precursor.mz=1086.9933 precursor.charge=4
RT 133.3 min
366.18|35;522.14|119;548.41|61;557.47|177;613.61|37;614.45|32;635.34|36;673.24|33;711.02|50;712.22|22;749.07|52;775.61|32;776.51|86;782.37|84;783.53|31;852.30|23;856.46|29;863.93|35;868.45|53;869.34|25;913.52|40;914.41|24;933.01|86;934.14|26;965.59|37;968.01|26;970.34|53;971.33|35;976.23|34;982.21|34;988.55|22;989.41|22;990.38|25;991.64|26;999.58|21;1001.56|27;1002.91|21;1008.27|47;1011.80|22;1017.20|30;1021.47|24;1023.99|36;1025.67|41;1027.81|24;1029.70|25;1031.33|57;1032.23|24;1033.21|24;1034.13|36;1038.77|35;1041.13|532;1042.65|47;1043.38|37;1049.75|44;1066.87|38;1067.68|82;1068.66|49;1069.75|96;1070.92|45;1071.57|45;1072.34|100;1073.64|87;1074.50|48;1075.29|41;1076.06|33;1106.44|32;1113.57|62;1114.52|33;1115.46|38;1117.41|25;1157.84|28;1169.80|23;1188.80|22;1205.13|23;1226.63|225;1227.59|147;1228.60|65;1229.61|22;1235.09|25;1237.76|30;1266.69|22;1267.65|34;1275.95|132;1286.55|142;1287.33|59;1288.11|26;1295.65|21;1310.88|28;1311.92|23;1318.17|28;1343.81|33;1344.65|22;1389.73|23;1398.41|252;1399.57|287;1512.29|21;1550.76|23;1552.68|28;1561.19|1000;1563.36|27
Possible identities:
#1 [+304.2071]-QSDFMEALPQVPGSFMEGQLLGPGS[+79.9663]PSHGAADC[+57.0215]GGC[+57.0215]LR | 60%
#2 [+304.2071]-QSDFMEALPQVPGSFMEGQLLGPGSPS[+79.9663]HGAADC[+57.0215]GGC[+57.0215]LR | 25%
Protein: Golgi reassembly-stacking protein 1 (Gorasp1, Q91X51) | Location: 253-290 | Taxon: Mus musculus | Measured neutral mass: 4343.944 Da
Explained peaks (top candidate): 557.47 (b_7^2), 635.34 (b_3), 782.37 (b_4), 783.53 (b_4 M+1), 913.52 (b_5), 914.41 (b_5 M+1), 1072.34 (y_31-H2O^3), 1113.57 (b_7), 1114.52 (b_7 M+1), 1226.63 (b_8), 1227.59 (b_8 M+1), 1275.95 (y_36^3), 1398.41 (y_27^2), 1550.76 (b_11)

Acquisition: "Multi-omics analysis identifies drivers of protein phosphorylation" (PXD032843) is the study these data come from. Species: Mus musculus. Sample conditions: strain: Collaborative Cross strains (mixed in multiplex); material: kidney; treatment: fasted 6 hours; extract: Fe-NTA phosphopeptide enrichment; multiplexed samples: male and female mice of 58 Collaborative Cross strains plus pooled reference. Enzymatic digestion was performed using trypsin. For these spectra the fragmentation method was CID. Low-resolution MS/MS; allow 0.5 m/z on fragment masses.